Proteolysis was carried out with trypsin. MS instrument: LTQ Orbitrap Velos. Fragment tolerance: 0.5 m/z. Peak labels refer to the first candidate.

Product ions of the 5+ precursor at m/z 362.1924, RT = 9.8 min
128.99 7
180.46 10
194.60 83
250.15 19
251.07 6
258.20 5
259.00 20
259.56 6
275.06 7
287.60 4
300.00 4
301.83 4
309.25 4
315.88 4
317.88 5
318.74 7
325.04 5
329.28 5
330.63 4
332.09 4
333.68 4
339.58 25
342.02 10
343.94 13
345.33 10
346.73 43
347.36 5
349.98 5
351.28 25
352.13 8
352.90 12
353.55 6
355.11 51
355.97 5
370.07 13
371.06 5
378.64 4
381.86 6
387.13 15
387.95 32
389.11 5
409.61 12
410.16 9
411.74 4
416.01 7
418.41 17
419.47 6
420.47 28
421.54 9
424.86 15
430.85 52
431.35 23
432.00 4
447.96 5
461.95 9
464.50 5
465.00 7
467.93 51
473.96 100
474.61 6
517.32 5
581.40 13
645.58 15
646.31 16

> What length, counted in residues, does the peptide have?
16 residues.

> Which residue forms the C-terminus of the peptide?
Lysine (K).

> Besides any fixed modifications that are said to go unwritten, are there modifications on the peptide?
Nope.

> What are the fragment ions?
b3^2+ or y3^2+ (194.60); b4^2+ or y4^2+ (259.00); y5 (646.31); b7^2+ (387.13); b12^2+ or y12^2+ (645.58); b3-H2O or y3-H2O (370.07); b11^2+ (581.40); y7^2+ (409.61); y2 (275.06)

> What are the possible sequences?
HLHEGAKSETAEELKK
Confidence: 99%

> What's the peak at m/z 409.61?
mz=409.61; ion=y7^2+; description=the last 7 residues (TAEELKK), charge 2+

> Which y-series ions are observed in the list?
y2, y5 and y7.